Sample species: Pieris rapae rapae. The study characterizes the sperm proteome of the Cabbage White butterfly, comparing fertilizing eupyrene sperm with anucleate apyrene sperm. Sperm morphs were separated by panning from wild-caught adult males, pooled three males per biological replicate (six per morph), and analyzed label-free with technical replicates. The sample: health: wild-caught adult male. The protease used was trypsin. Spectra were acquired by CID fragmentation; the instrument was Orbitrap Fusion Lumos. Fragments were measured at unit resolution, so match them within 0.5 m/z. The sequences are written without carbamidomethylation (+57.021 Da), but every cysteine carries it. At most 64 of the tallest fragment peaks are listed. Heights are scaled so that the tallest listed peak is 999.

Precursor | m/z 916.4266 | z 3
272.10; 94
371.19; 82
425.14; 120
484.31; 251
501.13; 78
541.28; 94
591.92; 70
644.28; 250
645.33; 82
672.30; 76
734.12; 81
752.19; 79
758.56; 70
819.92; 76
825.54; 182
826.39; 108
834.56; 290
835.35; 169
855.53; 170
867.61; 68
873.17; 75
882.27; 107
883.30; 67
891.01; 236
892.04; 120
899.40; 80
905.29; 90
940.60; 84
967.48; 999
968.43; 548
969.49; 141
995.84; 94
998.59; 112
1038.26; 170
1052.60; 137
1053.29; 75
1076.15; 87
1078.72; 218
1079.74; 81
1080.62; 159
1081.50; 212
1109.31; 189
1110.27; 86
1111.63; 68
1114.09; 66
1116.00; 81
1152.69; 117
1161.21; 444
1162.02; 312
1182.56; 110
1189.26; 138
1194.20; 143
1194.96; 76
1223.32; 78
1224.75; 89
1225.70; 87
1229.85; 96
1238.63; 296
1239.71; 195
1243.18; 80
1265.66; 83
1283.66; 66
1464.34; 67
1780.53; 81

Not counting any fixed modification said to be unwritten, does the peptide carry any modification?
Yes, acetylation on the N-terminus.

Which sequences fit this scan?
[Acetyl]-ASCCACTNAAGGSTANALPLICLVPR, 99%

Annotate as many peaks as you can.
y2 272.10 | y3 371.19 | y4 484.31 | y5 644.28 | y8 967.48 | y9 1080.62 | y11 1265.66 | y16^2 819.92 | y17^2 855.53 | y20^2 998.59 | y21^2 1078.72 | y22^2 1114.09 | y23^2 1194.20 | b6 752.19 | b9 1038.26 | b10 1109.31 | b12 1223.32 | b17^2 834.56 | b18 1780.53 | b20^2 995.84 | b21^2 1052.60 | b23^2 1189.26 | b24^2 1238.63 | b6-H2O 734.12 | y18^2 or b18^2 891.01 | y5 isotope 645.33 | y8 isotope 968.43 | b10 isotope 1110.27

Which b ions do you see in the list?
b6, b9, b10, b12, b17, b18, b20, b21, b23 and b24.

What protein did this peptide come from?
Uncharacterized protein (PMACD_LOCUS476, A0A821LBG2, Pieris macdunnoughi), residues 2 to 27.

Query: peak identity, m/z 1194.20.
m/z 1194.20 is due to y23^2, that is, the last 23 residues (CACTNAAGGSTANALPLICLVPR), charge 2+.

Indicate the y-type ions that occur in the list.
y2, y3, y4, y5, y8, y9, y11, y16, y17, y20, y21, y22 and y23.